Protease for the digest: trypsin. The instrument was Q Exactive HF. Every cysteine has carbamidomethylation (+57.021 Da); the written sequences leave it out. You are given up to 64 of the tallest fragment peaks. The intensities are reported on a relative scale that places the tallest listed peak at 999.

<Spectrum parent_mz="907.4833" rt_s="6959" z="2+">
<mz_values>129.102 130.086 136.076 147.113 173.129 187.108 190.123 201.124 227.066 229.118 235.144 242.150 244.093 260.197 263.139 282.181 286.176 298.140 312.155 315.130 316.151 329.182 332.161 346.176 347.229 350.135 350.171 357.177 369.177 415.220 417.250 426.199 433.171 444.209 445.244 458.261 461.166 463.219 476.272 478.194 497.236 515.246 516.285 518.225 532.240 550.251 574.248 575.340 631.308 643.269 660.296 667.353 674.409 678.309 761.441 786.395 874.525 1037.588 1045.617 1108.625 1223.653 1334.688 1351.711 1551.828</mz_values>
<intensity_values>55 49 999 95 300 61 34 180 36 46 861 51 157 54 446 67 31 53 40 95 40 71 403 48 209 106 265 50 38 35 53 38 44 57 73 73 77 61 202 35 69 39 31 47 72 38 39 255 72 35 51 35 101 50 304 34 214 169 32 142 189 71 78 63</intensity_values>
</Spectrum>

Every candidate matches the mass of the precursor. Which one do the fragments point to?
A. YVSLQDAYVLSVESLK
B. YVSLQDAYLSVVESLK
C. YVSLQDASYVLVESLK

Answer: B
Looking at matched b and y ions, we get 13 for A, 15 for B and 12 for C.

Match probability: 0.99
Assignments:
m/z 129.102: y1-H2O
m/z 130.086: y1-NH3
m/z 136.076: imm. Y
m/z 147.113: y1
m/z 173.129: internal-SL-CO
m/z 187.108: internal-VS
m/z 201.124: internal-SL
m/z 229.118: internal-VE
m/z 235.144: a2
m/z 242.150: internal-LQ
m/z 244.093: internal-QD
m/z 260.197: y2
m/z 263.139: b2
m/z 286.176: internal-SVV
m/z 298.140: internal-VES-H2O
m/z 315.130: internal-QDA
m/z 316.151: internal-VES
m/z 329.182: internal-SLQ
m/z 332.161: b3-H2O
m/z 347.229: y3
m/z 350.135: internal-DAY
m/z 350.171: b3
m/z 357.177: internal-LQD
m/z 415.220: internal-SVVE
m/z 444.209: internal-SLQD
m/z 445.244: b4-H2O
m/z 458.261: y4-H2O
m/z 463.219: internal-DAYL
m/z 476.272: y4
m/z 478.194: internal-QDAY
m/z 575.340: y5
m/z 667.353: y12-H2O^2+
m/z 674.409: y6
m/z 761.441: y7
m/z 874.525: y8
m/z 1037.588: y9
m/z 1108.625: y10
m/z 1223.653: y11
m/z 1334.688: y12-NH3
m/z 1351.711: y12
m/z 1551.828: y14